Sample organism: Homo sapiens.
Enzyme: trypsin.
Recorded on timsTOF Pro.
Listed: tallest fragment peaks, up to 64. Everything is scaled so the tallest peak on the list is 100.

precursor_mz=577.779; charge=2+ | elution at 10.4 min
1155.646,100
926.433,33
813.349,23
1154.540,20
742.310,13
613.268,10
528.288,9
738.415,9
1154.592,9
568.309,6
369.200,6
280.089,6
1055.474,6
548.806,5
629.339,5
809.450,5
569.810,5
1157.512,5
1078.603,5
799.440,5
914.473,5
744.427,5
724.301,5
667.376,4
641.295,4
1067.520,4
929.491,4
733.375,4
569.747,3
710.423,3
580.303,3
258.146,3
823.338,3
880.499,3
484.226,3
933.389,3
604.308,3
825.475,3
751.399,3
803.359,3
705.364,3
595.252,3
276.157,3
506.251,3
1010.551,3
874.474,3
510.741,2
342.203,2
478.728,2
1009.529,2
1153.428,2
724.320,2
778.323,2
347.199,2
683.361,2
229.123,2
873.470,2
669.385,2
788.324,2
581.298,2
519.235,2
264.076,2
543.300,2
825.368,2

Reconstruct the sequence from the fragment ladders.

The precursor is at m/z 577.779, its charge is 2+, and its neutral mass is 1153.543 Da.

We read the y series from the C-terminus, starting from water plus a proton (19.018):
y ion 369.200: +350.182 = residues left unassigned
y ion 484.226: +115.026 = D
y ion 613.268: +129.042 = E
y ion 742.310: +129.042 = E
y ion 813.349: +71.039 = A
y ion 926.433: +113.084 = L/I
y ion 1055.474: +129.041 = E
Difference between MH+ and the last y ion: 99.08 = V

Combined: VELAEED<350.182>. These steps give only the mass of each gap. Each L may be isoleucine.

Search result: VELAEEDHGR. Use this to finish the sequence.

HGR accounts for the 350.182 gap (calc. 350.181).
Total: 1153.536 Da calculated, 1153.543 Da from the precursor.

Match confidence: near certain, 99%
Identified fragments:
mz,ion
369.200,y3+
484.226,y4+
613.268,y5+
742.310,y6+
813.349,y7+
926.433,y8+
1055.474,y9+
342.203,b3+
595.252,y5-H2O+
724.301,y6-H2O+
519.235,y9-H2O++
1154.540,prec+